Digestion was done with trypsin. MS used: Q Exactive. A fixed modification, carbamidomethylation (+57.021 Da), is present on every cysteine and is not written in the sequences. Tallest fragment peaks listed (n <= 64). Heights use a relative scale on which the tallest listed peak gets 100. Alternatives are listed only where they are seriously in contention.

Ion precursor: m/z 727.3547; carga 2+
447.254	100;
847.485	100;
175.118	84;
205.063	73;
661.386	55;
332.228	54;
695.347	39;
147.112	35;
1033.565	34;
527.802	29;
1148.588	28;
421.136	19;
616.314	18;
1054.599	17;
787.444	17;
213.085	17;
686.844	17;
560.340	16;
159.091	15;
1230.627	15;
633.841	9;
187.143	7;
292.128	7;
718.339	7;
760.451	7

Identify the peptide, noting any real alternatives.
M(ox)GTDWSVTIDGKK
Confidence: confident

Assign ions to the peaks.
147.112 y1, 332.228 y3, 447.254 y4, 560.340 y5, 661.386 y6, 760.451 y7, 847.485 y8, 1033.565 y9, 1148.588 y10, 205.063 b2, 421.136 b4, 616.314 y11-H2O++, 695.347 p-CH4SO++, 718.339 p-H2O++, 159.091 imm(W)

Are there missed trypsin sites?
Number missed: 1, directly after K12.

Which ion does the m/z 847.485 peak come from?
You are looking at y8 at m/z 847.485, which corresponds to the last 8 residues (SVTIDGKK), charge 1+.

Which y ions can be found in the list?
y1, y3, y4, y5, y6, y7, y8, y9 and y10.

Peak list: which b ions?
b2 and b4.